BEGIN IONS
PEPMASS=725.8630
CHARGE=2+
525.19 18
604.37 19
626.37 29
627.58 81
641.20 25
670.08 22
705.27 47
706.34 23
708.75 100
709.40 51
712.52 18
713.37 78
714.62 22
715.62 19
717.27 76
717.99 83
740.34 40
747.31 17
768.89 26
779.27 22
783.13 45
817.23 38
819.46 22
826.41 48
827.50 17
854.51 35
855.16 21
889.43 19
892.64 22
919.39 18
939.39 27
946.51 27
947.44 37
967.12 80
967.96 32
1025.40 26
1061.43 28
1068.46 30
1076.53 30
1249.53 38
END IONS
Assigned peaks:
* 604.37 = y6
* 705.27 = y7
* 889.43 = y9
* 946.51 = y10
* 717.27 = precursor-H2O^2
* 706.34 = y7+i
Interpretation: NNFEGAITAEAVSK (very likely, 90%)
Intensity explained: 14%
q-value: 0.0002
Neutral mass: 1449.711 Da
Stretches of unproven order: N1-E4, A6-I7, A9-K14

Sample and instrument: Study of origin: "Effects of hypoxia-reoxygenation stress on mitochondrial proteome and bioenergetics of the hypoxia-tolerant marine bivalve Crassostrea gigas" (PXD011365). Sampled organism(s): Magallana gigas. Sample details: material: gill mitochondria; extract: phosphoprotein-enriched mitochondrial proteins. Digest: trypsin. Expect fragment mass errors of up to 0.5 m/z.